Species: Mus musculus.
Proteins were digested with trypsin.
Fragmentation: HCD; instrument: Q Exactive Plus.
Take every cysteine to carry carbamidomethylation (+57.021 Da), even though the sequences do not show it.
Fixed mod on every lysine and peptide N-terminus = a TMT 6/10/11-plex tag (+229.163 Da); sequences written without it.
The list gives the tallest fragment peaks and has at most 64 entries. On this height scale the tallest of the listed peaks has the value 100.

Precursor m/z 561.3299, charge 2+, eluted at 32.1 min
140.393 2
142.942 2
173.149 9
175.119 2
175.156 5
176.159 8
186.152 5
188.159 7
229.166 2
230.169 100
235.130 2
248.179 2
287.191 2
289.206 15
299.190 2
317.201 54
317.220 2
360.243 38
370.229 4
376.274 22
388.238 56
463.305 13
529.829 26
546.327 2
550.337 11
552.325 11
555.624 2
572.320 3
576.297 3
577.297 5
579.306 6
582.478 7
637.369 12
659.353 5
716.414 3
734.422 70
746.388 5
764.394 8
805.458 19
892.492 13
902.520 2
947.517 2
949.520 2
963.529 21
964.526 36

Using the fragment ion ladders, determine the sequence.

Since the precursor at m/z 561.3299 has charge 2+, its neutral mass is 1120.645 Da.

Beginning at water plus a proton (19.018), read the y ions from the C-terminus:
y1 376.274: +357.256 = K(+229.16)
y2 463.305: +87.031 = S
y3 550.337: +87.032 = S
y4 637.369: +87.032 = S
y5 734.422: +97.053 = P
y6 805.458: +71.036 = A
Delta mass, final y ion to intact peptide (MH+): 316.19 = S with the terminal +229.16

The b series is read from the N-terminus and starts from a proton (1.007):
b1 317.201: +316.194 = S with the terminal +229.16
b2 388.238: +71.037 = A
b4 572.320: +184.082 = a gap that could be P + S
b5 659.353: +87.033 = S
b6 746.388: +87.035 = S
From: last b ion; to: whole peptide (MH+ - H2O); difference: 357.25 = K(+229.16)

The matched sequence, SAPSSSK, has a theoretical mass of 1120.649 Da.

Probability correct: 99%
Fragment annotation: cleaved tag 230.169, a1 289.206, b1 317.201, a2 360.243, b2-H2O 370.229, y1 376.274, b2 388.238, y2 463.305, y3 550.337, precursor-H2O²⁺ 552.325, b4 572.320, y4 637.369, b5 659.353, y5-H2O 716.414, y5 734.422, b6 746.388, y6 805.458